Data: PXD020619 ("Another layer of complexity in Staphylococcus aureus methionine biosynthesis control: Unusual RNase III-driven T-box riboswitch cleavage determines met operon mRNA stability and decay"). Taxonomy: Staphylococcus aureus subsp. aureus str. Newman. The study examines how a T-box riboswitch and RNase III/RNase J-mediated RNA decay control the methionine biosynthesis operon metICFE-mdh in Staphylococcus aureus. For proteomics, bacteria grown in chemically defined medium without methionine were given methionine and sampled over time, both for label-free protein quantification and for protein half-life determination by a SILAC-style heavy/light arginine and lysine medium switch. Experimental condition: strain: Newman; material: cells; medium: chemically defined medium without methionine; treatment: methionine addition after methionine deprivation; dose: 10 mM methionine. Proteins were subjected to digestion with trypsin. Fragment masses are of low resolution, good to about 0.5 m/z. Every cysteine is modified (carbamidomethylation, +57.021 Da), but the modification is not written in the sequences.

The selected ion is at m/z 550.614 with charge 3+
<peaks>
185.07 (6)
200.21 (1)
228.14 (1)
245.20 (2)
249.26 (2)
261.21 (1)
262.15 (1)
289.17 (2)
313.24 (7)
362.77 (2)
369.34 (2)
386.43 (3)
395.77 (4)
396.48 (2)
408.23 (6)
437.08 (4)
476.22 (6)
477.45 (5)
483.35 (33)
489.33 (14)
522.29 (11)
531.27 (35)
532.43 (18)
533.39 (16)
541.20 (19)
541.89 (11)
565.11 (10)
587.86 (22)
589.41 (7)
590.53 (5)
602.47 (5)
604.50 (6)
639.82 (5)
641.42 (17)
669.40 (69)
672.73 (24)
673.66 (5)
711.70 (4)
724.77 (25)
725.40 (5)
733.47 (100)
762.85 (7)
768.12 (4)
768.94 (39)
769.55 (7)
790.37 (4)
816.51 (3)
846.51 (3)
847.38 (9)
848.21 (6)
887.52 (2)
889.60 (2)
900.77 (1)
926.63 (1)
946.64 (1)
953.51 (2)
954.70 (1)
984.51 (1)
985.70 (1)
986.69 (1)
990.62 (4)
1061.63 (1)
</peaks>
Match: IAQYLATVEEYHGR
Confidence in the match: 99%
PTMs: none | Elemental formula: C74H112N20O23 | Monoisotopic mass: 1648.8209 Da
Ion assignments: b3+ = 313.24; y3+ = 369.34; y6++ = 395.77; b4+ = 476.22; y12+++ = 489.33; y9-H2O++ = 522.29; y9++ = 531.27; y10++ = 587.86; b5+ = 589.41; b11++ = 641.42; y11++ = 669.40; y12-H2O++ or y12-NH3++ = 724.77; y12++ = 733.47; y13++ = 768.94; y6+ = 790.37; y8+ = 990.62; y9+ = 1061.63